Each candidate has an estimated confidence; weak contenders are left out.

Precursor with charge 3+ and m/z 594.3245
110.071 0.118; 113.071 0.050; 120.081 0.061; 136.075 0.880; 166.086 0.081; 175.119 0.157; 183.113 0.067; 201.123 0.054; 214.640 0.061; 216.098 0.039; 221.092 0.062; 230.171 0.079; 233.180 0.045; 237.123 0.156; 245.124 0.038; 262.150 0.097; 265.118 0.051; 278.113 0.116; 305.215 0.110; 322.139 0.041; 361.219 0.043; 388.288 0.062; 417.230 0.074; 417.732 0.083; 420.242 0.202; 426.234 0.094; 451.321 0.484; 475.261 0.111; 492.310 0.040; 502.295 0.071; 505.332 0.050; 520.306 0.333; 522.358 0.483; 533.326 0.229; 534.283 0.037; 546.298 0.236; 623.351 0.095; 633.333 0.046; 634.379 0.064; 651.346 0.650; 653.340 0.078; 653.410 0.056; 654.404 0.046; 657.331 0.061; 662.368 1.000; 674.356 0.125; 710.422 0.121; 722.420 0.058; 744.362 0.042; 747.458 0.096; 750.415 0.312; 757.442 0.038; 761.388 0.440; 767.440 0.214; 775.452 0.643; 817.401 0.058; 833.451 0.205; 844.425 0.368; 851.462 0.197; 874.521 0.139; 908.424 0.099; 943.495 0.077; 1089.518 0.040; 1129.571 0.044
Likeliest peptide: (tmtpro)-GGTMVTYGGMAK(tmtpro) (prob. 0.99)
Error: +0.5 ppm
Cleavages seen: 8 of 11
Order not fixed by the main ion series: G1-T3, G9-M10
Labelled peaks:
- immonium Y, 136.08
- int. YGG, 278.11
- tag ion, 305.22
- int. TYG, 322.14
- y1, 451.32
- a3, 492.31
- b3-18, 502.30
- y2-17, 505.33
- b3, 520.31
- y2, 522.36
- a4, 623.35
- b4-18, 633.33
- b4, 651.35
- y4, 710.42
- a5, 722.42
- b5, 750.42
- y5, 767.44
- b6-18, 833.45
- b6, 851.46

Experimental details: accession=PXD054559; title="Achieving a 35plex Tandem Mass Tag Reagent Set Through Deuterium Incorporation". Source organism: Homo sapiens. Conditions of this sample: material: cells. The proteins underwent trypsin digestion. The method of fragmentation was HCD.